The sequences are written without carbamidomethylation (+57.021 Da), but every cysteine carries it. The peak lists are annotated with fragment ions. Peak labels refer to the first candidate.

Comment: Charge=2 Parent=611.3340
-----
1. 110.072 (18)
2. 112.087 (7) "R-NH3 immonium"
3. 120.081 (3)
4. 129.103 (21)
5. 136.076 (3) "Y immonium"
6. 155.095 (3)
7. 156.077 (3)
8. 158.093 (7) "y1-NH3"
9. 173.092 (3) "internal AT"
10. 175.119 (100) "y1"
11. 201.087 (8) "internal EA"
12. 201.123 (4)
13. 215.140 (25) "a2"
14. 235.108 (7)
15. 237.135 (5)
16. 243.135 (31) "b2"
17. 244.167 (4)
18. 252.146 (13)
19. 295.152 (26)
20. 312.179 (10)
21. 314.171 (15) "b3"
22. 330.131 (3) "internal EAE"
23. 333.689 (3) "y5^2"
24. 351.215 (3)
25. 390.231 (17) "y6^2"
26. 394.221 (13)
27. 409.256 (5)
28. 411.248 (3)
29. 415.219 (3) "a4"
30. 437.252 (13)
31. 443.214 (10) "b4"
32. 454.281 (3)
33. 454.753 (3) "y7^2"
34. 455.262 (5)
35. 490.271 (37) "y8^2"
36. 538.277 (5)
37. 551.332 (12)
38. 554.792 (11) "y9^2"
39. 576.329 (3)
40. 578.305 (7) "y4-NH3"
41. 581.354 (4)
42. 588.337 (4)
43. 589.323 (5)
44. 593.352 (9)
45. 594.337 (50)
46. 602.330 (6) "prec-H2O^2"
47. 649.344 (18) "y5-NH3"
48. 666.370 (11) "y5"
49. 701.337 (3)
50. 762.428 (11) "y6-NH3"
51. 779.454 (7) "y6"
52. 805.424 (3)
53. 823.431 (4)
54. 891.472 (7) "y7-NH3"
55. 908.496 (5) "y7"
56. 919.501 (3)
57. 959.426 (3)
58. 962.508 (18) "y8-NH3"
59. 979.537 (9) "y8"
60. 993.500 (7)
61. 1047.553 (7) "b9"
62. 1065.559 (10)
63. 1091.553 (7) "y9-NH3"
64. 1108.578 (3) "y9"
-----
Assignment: LEAEIATYRR
Confidence: confident
Chemical formula: C53H88N16O17
Calculated mass: 1220.6513 Da
Error: +1.7 ppm
Protein's organism: Homo sapiens
Measured neutral mass: 1220.653 Da
Residues whose order the peaks leave open: A6-R9

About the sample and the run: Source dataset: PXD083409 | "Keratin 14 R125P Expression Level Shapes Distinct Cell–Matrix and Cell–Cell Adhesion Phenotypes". Taxonomy: Homo sapiens. Experimental condition: material: integrin adhesion complexes from keratinocytes; time: 72 h culture; extract: DTBP-crosslinked integrin adhesion complex isolation, in-gel trypsin digestion. The proteins were cleaved with trypsin. Instrument: Q Exactive HF.